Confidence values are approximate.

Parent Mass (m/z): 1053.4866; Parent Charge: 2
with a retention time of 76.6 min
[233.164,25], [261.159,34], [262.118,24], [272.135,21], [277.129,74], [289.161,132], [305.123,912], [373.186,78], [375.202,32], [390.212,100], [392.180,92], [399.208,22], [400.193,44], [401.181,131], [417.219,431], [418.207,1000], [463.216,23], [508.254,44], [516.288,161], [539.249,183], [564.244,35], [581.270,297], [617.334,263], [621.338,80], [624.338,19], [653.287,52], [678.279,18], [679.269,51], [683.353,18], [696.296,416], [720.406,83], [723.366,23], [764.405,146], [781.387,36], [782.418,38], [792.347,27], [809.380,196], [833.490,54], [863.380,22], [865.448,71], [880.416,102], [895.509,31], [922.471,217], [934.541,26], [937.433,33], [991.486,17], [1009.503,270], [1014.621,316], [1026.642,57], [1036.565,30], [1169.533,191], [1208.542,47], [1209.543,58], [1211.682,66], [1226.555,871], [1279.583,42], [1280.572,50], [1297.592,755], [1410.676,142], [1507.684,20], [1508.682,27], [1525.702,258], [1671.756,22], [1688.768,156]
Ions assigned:
| m/z | ion |
|---|---|
| 289.16 | y2 |
| 417.22 | y3 |
| 516.29 | y4 |
| 617.33 | y5 |
| 764.41 | y6 |
| 865.45 | y7 |
| 922.47 | y8 |
| 1009.50 | y9 |
| 1169.53 | y10 |
| 1226.56 | y11 |
| 1297.59 | y12 |
| 1410.68 | y13 |
| 1525.70 | y14 |
| 1688.77 | y15 |
| 305.12 | b2 |
| 418.21 | b3 |
| 581.27 | b4 |
| 696.30 | b5 |
| 809.38 | b6 |
| 880.42 | b7 |
| 937.43 | b8 |
| 272.14 | y2-NH3 |
| 399.21 | y3-H2O |
| 991.49 | y9-H2O |
| 1208.54 | y11-H2O |
| 1279.58 | y12-H2O |
| 1280.57 | y12-NH3 |
| 1507.68 | y14-H2O |
| 1508.68 | y14-NH3 |
| 400.19 | b3-H2O |
| 401.18 | b3-NH3 |
| 564.24 | b4-NH3 |
| 679.27 | b5-NH3 |
| 792.35 | b6-NH3 |
| 277.13 | a2 |
| 390.21 | a3 |
| 781.39 | a6 |
| 233.16 | internal FL-CO |
| 261.16 | internal FL |
| 392.18 | internal LYD |
| 463.22 | internal YDIA |
| 539.25 | internal FLYD |
| 1209.54 | y11-H2O M+1 |
Best candidate: [Carbamyl]-NFLYDIAGC[Carbamidomethyl]SGTFTVQNR [99%]
Modified residues: carbamylation on the N-terminus and carbamidomethylation on C9
Formula: C91H136N26O30S
Precursor error: -2.4 ppm
Intensity explained: 88%
From protein: GMP synthase [glutamine-hydrolyzing] (GMPS, P49915)
Location: 205-222
Order not fixed by the main ion series: N1-F2, N17-R18

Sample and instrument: The sample was taken from Homo sapiens. Recorded for this sample: strain: BT-474; material: cultured breast cancer cells; extract: full proteome, hydrophilic strong anion exchange fractionation; fraction: 8. Peptides were generated by digestion with trypsin. Precursors were fragmented using HCD.